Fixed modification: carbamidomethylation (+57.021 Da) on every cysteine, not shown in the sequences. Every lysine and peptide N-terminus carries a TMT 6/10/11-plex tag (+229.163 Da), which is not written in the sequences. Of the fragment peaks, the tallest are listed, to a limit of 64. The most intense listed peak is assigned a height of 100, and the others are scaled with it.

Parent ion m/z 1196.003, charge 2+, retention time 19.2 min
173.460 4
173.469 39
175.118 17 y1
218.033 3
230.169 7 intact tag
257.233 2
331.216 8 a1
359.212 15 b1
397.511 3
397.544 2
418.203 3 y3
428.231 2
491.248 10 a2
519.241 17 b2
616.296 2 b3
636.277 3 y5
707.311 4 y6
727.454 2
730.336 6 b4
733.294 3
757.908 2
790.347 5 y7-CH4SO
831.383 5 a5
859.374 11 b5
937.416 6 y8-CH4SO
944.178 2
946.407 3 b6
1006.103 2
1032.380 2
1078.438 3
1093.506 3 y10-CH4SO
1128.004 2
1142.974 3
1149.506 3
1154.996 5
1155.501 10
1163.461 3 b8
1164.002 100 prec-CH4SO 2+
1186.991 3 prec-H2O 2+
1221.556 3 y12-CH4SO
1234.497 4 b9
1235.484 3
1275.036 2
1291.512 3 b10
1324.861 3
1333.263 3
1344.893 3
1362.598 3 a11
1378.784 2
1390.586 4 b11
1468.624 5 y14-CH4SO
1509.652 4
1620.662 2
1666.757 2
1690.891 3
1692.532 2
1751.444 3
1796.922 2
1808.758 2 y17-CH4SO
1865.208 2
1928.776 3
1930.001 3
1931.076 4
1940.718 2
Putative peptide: ECPNESCGAGVFM[Oxidation]ASMQDR
P(correct): 98%
Elemental formula: C92[13C]4H152N27[15N]O35S4 | Calculated mass: 2389.9962 Da | Explained intensity: 64% | Species: Chaetomium thermophilum | Measured neutral mass: 2389.991 Da

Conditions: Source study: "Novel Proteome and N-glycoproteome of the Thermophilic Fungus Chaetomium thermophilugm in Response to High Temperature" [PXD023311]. Origin (species): Thermochaetoides thermophila. Sample details: strain: CGMCC 3.17990; material: mycelium; medium: CCM medium; time: 3 days growth; temperature: 30, 50 and 55 °C mixed in one TMT set; fraction: 6. Digestion of the proteins employed trypsin. The peptide ions were fragmented by HCD; the mass spectrometer was Q Exactive Plus.